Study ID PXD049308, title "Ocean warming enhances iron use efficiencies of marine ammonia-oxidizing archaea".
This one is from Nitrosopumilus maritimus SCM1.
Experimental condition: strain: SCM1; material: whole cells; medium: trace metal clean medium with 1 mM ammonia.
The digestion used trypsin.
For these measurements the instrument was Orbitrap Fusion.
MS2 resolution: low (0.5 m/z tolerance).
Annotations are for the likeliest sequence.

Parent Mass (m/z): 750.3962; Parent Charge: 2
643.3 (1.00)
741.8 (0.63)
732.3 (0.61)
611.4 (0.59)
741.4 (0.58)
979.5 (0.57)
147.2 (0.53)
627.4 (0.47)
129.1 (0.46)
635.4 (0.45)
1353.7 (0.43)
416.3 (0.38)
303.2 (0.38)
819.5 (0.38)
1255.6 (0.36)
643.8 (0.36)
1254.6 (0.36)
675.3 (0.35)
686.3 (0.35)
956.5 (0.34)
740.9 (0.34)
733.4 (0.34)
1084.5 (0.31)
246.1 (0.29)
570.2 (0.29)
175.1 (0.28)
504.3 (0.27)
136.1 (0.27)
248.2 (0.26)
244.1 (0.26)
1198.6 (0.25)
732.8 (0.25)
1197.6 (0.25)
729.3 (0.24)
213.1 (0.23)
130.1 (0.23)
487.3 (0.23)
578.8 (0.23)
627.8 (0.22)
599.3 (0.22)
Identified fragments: 129.1: y1-H2O, 147.2: y1, 246.1: y2, 303.2: y3, 416.3: y4, 578.8: y10++, 599.3: b10++, 627.8: b11++, 643.3: y11++, 729.3: b6, 741.8: parent-H2O++, 956.5: b8, 1084.5: b9, 1197.6: b10, 1254.6: b11, 1353.7: b12
Sequences that fit:
#1 VDENDRVQQLGVK (near certain)
Modified residues: none; Elemental formula: C62H106N20O23; Monoisotopic mass: 1498.7740 Da; Precursor error: +2.6 ppm; Explained intensity: 42%; Bonds covered: 8 of 12; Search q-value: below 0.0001; Protein match: Copper amine oxidase-like protein (Nmar_0471, A9A181); Organism: Nitrosopumilus maritimus; Precursor neutral mass: 1498.778 Da; Residues the ladder does not order: V1-D2, N4-R6, V7-Q8